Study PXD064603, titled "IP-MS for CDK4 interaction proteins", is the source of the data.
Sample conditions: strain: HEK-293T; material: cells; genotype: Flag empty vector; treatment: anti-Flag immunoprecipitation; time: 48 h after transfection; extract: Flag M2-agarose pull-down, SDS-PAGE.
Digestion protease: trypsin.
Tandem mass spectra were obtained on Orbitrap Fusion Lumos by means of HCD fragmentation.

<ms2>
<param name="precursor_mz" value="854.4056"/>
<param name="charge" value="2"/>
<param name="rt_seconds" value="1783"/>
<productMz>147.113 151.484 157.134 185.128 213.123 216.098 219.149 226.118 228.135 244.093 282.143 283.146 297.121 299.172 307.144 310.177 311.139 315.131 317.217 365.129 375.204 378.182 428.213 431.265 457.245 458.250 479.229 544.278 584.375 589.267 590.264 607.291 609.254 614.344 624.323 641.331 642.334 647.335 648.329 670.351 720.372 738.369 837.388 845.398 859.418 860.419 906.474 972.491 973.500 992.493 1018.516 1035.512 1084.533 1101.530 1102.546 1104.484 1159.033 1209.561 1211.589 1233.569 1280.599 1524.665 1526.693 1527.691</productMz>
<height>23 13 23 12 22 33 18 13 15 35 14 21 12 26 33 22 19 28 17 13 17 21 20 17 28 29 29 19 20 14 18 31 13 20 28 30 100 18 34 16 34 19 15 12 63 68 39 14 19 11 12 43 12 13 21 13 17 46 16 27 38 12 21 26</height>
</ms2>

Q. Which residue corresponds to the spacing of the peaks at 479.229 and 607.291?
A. The separation is 128.062, consistent with glutamine (Q) at residue mass 128.059.

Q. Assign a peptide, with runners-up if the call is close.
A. ALNEAC[Propionamide]ESVIQTAC[Carbamidomethyl]K (confidence 0.90)

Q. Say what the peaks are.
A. {"147.113": "y1", "157.134": "a2", "185.128": "b2", "282.143": "b3-NH3", "297.121": "internal NEA-H2O", "299.172": "b3", "307.144": "y2", "315.131": "internal NEA", "378.182": "y3", "428.213": "b4", "479.229": "y4", "590.264": "y5-NH3", "607.291": "y5", "720.372": "y6", "845.398": "p-H2O++", "906.474": "y8", "1035.512": "y9", "1101.530": "b10", "1209.561": "y10", "1211.589": "b11-H2O", "1280.599": "y11"}

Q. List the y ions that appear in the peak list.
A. y1, y2, y3, y4, y5, y6, y8, y9, y10 and y11.

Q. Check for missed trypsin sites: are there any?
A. None.

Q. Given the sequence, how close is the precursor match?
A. Theoretical m/z 854.4057; mass error -0.1 ppm.